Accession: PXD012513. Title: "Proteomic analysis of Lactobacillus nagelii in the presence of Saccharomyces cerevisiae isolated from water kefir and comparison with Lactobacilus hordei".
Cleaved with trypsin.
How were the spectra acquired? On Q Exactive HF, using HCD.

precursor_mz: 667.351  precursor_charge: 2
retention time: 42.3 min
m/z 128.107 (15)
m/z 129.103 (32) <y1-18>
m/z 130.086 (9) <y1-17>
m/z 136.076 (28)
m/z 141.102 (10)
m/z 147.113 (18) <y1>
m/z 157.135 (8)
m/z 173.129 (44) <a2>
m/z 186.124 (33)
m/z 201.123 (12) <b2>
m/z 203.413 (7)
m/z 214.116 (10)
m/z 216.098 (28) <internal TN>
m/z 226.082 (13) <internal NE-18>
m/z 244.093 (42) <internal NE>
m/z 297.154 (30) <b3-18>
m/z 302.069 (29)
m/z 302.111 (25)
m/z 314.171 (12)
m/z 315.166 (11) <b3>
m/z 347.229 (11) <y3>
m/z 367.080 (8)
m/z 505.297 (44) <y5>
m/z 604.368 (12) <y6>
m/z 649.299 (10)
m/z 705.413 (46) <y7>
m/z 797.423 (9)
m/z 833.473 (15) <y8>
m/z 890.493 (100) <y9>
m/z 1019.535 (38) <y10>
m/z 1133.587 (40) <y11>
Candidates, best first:
* VTNEGQTVSASLK | 0.99
Molecular formula: C55H96N16O22
Monoisotopic mass: 1332.6885 Da
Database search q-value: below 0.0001
Source protein: Competence protein TfoX (BSQ49_05875, A0A3Q8C9J6)
Residues: 51-63